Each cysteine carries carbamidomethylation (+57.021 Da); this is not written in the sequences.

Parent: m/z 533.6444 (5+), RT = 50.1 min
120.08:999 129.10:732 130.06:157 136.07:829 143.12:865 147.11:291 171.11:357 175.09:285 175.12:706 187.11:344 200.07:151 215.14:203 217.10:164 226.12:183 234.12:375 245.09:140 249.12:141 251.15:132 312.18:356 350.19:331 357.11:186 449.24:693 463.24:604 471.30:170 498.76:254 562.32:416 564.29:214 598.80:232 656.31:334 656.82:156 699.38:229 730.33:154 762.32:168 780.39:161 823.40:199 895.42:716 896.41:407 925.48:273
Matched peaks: 120.08 [imm(F)]; 136.07 [imm(Y)]; 175.12 [y1]; 234.12 [a2]; 245.09 [b2-NH3]; 251.15 [HL internal]; 312.18 [y2]; 350.19 [y5^2]; 449.24 [y3]; 463.24 [y7^2]; 498.76 [y8^2]; 562.32 [y4]; 598.80 [y10^2]; 656.31 [y11^2]; 699.38 [y5]; 925.48 [y7]
Peptide candidates:
- NFEENKGSYHFDAEAPEHLHHR | 0.90
Modifications: none
Molecular formula: C117H162N36O37
Theoretical neutral mass: 2663.1902 Da
Explained intensity: 52%
Precursor neutral mass: 2663.186 Da

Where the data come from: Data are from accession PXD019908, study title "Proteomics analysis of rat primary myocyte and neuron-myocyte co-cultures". The sample derives from Rattus norvegicus. The peptides result from digestion with trypsin. What were the spectra measured on? Q Exactive.